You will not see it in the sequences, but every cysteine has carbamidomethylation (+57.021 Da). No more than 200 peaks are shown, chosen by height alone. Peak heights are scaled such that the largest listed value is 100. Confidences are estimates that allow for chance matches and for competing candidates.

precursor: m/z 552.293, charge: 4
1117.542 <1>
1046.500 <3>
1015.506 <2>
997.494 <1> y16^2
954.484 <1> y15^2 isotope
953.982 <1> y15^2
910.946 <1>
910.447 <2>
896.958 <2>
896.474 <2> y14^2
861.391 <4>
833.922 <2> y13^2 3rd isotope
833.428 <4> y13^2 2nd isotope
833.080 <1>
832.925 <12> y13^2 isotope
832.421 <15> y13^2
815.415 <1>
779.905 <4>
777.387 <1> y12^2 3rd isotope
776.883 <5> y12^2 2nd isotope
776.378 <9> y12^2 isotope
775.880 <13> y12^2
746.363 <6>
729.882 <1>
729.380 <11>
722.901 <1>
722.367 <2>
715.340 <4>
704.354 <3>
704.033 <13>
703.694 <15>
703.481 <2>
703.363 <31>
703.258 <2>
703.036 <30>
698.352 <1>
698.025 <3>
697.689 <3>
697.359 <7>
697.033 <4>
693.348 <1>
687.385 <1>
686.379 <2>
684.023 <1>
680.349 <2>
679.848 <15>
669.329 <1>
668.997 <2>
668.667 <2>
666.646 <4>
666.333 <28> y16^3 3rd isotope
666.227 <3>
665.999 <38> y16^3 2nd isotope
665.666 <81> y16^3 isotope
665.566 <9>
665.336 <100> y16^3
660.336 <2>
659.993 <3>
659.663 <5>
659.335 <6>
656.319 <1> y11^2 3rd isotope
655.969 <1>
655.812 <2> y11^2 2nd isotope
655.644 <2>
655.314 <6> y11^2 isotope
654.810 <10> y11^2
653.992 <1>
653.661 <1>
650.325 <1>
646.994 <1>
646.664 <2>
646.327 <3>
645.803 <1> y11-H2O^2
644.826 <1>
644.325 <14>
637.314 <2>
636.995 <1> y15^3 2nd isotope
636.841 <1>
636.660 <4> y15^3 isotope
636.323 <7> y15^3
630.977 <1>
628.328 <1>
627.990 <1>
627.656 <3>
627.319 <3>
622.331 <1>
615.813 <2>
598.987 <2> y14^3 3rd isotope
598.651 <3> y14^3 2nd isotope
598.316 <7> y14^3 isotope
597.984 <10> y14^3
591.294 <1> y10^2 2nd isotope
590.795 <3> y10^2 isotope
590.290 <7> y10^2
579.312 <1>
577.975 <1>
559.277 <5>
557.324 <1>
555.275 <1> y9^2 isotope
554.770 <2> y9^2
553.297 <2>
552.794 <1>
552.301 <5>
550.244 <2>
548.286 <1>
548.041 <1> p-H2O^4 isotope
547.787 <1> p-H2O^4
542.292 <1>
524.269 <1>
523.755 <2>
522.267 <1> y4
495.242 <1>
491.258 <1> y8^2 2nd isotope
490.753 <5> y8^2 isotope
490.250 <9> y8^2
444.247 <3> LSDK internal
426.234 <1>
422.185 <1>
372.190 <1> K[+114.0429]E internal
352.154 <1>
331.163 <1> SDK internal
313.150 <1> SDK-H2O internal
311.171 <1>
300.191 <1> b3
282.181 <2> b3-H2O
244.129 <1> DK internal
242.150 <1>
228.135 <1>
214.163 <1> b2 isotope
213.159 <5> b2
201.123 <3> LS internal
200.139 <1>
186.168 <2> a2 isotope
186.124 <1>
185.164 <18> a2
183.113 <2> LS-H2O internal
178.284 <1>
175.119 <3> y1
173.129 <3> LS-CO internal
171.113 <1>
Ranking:
1. VLSDKLK[+114.0429]EAETRAEFAER	99%
Chemical formula: C94H156N28O33 | Theoretical neutral mass: 2205.1390 Da | Cleavages seen: 11 of 17 | Observed mass: 2205.143 Da

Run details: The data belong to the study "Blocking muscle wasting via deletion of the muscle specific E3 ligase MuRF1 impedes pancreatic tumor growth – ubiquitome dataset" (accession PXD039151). The sample originates from Mus musculus. Experimental condition: material: tibialis anterior muscle (pooled); extract: diGly (K-ε-GG) ubiquitin remnant peptide enrichment. Digested with trypsin. Instrument: Orbitrap Fusion Lumos, HCD.